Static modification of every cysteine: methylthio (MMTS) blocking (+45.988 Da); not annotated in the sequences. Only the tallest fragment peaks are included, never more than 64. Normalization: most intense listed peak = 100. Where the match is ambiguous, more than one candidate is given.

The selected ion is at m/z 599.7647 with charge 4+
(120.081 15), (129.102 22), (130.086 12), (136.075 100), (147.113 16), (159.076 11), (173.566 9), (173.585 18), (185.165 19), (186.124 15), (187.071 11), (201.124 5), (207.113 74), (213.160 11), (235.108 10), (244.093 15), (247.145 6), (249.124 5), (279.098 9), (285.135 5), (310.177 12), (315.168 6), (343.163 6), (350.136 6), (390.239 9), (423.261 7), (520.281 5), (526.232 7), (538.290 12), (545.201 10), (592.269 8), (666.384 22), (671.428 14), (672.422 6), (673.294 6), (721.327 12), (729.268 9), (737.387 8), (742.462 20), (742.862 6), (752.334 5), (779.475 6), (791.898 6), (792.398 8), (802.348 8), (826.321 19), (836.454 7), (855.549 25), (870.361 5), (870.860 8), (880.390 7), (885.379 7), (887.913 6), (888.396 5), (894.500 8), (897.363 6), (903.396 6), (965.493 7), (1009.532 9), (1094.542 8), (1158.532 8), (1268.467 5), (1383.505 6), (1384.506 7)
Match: AYDATTHFETTCDDIKDIYK (prob. 0.99)
Calculated monoisotopic mass: 2395.0348 Da; Precursor mass error: -2.1 ppm; Bond coverage: 11 of 19; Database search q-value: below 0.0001; Protein match: Rab GDP dissociation inhibitor beta (Gdi2, Q61598); Species: Mus musculus
Marked peaks: 147.11 -> y1; 310.18 -> y2; 423.26 -> y3; 538.29 -> y4; 666.38 -> y5; 779.48 -> y6; 390.24 -> y6++; 894.50 -> y7; 1009.53 -> y8; 1158.53 -> y9; 721.33 -> y18+++; 235.11 -> b2; 350.14 -> b3; 129.10 -> y1-H2O; 130.09 -> y1-NH3; 520.28 -> y4-H2O; 207.11 -> a2; 159.08 -> int DA-CO; 187.07 -> int DA; 279.10 -> int YD; 285.14 -> int HF; 120.08 -> F immonium; 136.08 -> Y immonium

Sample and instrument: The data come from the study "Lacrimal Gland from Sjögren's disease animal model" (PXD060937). The biological material was derived from Mus musculus. Conditions of this sample: material: lacrimal gland; strain: BALB/c; health: healthy control; time: 38 weeks of age; extract: urea lysate, S-Trap tryptic digest. Proteins were subjected to digestion with trypsin. These are HCD spectra acquired on Orbitrap Fusion ETD.